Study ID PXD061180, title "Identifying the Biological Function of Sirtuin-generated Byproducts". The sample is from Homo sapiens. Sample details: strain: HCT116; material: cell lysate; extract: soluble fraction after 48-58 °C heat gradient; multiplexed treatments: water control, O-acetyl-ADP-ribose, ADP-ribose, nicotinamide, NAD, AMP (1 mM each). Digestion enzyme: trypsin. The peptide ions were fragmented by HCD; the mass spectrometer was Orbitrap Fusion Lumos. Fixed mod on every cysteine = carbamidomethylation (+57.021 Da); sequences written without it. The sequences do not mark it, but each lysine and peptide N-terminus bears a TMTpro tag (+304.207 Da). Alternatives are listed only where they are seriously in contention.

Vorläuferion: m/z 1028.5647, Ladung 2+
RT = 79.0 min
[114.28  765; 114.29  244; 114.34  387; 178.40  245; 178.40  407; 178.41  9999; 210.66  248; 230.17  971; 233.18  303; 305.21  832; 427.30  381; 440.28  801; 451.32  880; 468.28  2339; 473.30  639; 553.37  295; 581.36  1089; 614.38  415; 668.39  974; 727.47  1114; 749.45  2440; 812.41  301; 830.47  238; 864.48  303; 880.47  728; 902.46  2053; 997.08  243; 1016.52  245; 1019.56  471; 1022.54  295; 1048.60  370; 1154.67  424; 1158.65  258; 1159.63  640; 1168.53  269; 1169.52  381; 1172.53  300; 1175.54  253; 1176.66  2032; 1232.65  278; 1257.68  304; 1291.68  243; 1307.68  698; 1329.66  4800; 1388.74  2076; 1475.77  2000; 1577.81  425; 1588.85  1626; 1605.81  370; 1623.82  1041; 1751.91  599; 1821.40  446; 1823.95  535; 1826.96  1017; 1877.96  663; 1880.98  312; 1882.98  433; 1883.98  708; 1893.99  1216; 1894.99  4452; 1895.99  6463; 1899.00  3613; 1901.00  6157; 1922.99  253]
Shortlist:
- YISPDQLADLYK plus a sodium ion in place of a proton (+21.982 Da), site not determined (confidence 0.90)
Protein: Alpha-enolase (ENO1, P06733)
Position in protein: 270-281
Assigned peaks: whole tag at 305.21 | a1 at 440.28 | y1 at 451.32 | b1 at 468.28 | a2 at 553.37 | b2 at 581.36 | y2 at 614.38 | b3 at 668.39 | y3 at 727.47 | y4 at 864.48 | b5 at 880.47 | precursor-H2O^2+ at 1019.56 | y6 at 1048.60 | y7-H2O at 1158.65 | y7-NH3 at 1159.63 | y7 at 1176.66 | y8 at 1291.68 | b9 at 1329.66 | y9 at 1388.74 | y10 at 1475.77 | a11 at 1577.81 | y11 at 1588.85 | b11 at 1605.81